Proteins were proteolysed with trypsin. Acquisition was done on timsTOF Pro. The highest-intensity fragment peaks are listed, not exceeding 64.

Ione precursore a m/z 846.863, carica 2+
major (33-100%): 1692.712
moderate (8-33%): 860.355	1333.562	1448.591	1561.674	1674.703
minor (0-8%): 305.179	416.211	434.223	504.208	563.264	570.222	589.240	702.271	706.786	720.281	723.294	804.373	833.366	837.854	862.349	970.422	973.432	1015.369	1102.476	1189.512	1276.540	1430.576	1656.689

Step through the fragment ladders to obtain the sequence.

The precursor ion at m/z 846.863 carries charge 2+, so its neutral mass is 1691.711 Da.

y series, C-terminal end first, starting from the mass of water plus a proton (19.018):
y ion 305.179: +286.161 = a gap (residues unknown)
y ion 434.223: +129.044 = E
y ion 563.264: +129.041 = E
y ion 723.294: +160.030 = C(+57.02)
y ion 860.355: +137.061 = H
y ion 973.432: +113.077 = L/I
y ion 1102.476: +129.044 = E
y ion 1189.512: +87.036 = S
y ion 1276.540: +87.028 = S
y ion 1333.562: +57.022 = G
y ion 1448.591: +115.029 = D
y ion 1561.674: +113.083 = L/I
End of the y ladder to MH+: 131.04 = M

Beginning at a proton (1.007), read the b ions from the N-terminus:
b ion 504.208: +503.201 = a gap (residues unknown)
b ion 720.281: +216.073 = tentatively D + T, or E + S, order unknown
b ion 833.366: +113.085 = L/I
b ion 970.422: +137.056 = H

So far the sequence reads MLDGSSELHC[+57.0215]EE<286.161>, with masses in place of the unread parts. Leu and Ile weigh the same, so both are written L.

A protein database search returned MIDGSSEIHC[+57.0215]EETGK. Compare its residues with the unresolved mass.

286.161 Da is TGK, whose residues add up to 286.164.
Total: 1691.713 Da calculated, 1691.711 Da from the precursor.

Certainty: 0.99
Explained peaks: 305.18 is y3, 416.21 is y4-H2O, 434.22 is y4, 504.21 is b5, 563.26 is y5, 702.27 is b7-H2O, 720.28 is b7, 723.29 is y6, 833.37 is b8, 837.85 is precursor-H2O^2, 860.36 is y7, 970.42 is b9, 973.43 is y8, 1102.48 is y9, 1189.51 is y10, 1276.54 is y11, 1333.56 is y12, 1430.58 is y13-H2O, 1448.59 is y13, 1561.67 is y14, 1692.71 is precursor